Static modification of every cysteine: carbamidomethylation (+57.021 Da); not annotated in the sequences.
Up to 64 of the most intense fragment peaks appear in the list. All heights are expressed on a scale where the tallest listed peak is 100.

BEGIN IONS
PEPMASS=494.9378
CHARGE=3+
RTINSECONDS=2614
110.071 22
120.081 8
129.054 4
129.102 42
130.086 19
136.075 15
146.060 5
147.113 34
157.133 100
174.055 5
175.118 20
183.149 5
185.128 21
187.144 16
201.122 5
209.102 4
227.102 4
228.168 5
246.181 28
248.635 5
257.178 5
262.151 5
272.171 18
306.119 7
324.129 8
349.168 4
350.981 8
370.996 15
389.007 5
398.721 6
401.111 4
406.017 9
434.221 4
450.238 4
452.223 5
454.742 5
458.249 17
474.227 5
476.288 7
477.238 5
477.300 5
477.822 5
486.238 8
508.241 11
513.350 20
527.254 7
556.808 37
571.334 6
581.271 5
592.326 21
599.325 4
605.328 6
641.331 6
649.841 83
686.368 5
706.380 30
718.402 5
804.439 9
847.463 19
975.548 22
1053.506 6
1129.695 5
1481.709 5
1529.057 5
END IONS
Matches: {"ALDAHKELEMVVK": "secure, 99%"}
Formula: C65H111N17O20S
Theoretical neutral mass: 1481.7912 Da
Backbone bonds with an ion: 10 of 12
Taxon: Homo sapiens
Precursor neutral mass: 1481.792 Da
Peaks accounted for:
157.133,a2+
649.841,y11++
129.102,y1-H2O+
556.808,y9++
147.113,y1+
706.380,y12++
246.181,y2+
110.071,immonium H
975.548,y8+
592.326,y10++
185.128,b2+
847.463,y7+
130.086,y1-NH3+
324.129,int(DAH)
476.288,y4+
641.331,y11-NH3++
605.328,y5+
228.168,y2-H2O+
452.223,int(DAHK)
209.102,int(AH)

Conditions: Sample origin: Homo sapiens. These are HCD spectra.